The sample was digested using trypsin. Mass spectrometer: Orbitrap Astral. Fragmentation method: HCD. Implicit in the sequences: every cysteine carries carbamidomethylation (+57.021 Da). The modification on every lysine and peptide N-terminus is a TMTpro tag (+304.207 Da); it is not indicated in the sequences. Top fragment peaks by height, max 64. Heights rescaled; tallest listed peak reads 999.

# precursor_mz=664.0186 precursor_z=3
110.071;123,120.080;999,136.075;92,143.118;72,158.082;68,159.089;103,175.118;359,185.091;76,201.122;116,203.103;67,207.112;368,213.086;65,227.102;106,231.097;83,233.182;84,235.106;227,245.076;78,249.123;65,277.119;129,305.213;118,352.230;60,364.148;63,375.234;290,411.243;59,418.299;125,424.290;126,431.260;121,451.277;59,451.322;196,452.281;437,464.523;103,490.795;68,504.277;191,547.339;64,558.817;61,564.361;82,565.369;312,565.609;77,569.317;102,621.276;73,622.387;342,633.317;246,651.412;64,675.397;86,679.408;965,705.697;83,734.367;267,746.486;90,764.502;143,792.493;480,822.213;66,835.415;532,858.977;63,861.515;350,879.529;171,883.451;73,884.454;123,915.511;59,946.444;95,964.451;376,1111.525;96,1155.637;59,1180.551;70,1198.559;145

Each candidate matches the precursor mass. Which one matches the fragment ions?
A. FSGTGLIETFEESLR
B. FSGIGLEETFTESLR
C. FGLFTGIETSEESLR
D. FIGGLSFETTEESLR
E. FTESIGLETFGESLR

D, which is FIGGLSFETTEESLR.

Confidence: high, 99%
Peak labels:
  120.080 Imm-F
  175.118 y_1
  185.091 TT-18 internal
  201.122 LS internal
  203.103 TT internal
  207.112 SF-28 internal
  213.086 ET-18 internal
  231.097 ET internal
  235.106 SF internal
  249.123 FE-28 internal
  277.119 FE internal
  305.213 whole tag
  364.148 SFE internal
  375.234 y_3
  424.290 a_1
  452.281 b_1
  504.277 y_4
  565.369 b_2
  622.387 b_3
  633.317 y_5
  651.412 a_4
  679.408 b_4
  734.367 y_6
  764.502 a_5
  792.493 b_5
  835.415 y_7
  861.515 b_6-18
  879.529 b_6
  946.444 y_8-18
  964.451 y_8
  1111.525 y_9
  1155.637 b_8
  1180.551 y_10-18
  1198.559 y_10